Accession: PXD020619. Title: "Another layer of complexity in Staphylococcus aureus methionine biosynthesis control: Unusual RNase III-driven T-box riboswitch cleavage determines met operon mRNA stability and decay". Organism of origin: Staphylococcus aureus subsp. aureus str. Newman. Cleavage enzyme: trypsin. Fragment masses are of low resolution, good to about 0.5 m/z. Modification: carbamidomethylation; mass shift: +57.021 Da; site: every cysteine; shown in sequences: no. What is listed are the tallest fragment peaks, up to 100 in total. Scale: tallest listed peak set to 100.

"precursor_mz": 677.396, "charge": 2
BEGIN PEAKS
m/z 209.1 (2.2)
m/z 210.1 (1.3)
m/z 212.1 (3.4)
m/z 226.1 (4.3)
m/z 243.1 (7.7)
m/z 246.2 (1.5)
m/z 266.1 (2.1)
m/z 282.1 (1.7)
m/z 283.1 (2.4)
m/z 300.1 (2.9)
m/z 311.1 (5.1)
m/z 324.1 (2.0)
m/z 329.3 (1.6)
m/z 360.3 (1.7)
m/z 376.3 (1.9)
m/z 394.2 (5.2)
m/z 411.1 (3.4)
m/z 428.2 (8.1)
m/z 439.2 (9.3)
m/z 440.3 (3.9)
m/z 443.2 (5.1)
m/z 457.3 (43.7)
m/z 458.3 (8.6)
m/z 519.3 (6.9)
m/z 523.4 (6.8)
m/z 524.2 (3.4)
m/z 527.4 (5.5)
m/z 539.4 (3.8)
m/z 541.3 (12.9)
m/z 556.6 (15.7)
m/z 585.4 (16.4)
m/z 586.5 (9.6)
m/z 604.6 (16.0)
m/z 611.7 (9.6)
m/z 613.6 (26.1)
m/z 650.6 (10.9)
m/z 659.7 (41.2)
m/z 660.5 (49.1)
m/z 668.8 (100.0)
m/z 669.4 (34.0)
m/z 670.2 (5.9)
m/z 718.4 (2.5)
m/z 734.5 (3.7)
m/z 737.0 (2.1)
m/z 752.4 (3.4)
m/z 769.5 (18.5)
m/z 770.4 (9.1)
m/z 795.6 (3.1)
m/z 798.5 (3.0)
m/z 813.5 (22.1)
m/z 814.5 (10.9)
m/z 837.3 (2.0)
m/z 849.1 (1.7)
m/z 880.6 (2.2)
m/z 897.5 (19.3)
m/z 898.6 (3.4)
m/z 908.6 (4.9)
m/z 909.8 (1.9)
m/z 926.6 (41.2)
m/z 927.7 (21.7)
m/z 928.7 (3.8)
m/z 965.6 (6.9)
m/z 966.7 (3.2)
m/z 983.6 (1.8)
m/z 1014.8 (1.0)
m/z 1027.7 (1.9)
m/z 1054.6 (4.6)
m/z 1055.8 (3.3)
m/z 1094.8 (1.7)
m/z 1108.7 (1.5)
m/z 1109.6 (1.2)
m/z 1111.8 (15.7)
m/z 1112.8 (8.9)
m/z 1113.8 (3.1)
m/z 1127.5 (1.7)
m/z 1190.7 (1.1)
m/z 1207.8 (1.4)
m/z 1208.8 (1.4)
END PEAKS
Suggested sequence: NQGKLEVKPNVK [secure]
Elemental formula: C59H104N18O18
Explained intensity: 61%
Cleavages seen: 8 of 11
Source protein: NADP-dependent malic enzyme, malate dehydrogenase (maeB, A0A0H3K8Z1)
Protein positions: 14-25
Measured neutral mass: 1352.777 Da
What each peak is: b2-NH3 = 226.1, b2 = 243.1, b3-NH3 = 283.1, b3 = 300.1, y3 = 360.3, b4-NH3 = 411.1, b4 = 428.2, y4-H2O = 439.2, y4 = 457.3, y4 M+1 = 458.3, b5-H2O = 523.4, b5 = 541.3, y10²⁺ = 556.6, y5 = 585.4, b11²⁺ = 604.6, precursor-H2O²⁺ = 668.8, b7-NH3 = 752.4, b7 = 769.5, b7 M+1 = 770.4, y7 = 813.5, y7 M+1 = 814.5, b8-NH3 = 880.6, b8 = 897.5, b8 M+1 = 898.6, y8-H2O = 908.6, y8-H2O M+1 = 909.8, y8 = 926.6, y8 M+1 = 927.7, y9 = 1054.6, y9 M+1 = 1055.8, y10 = 1111.8, y10 M+1 = 1112.8, b11-NH3 = 1190.7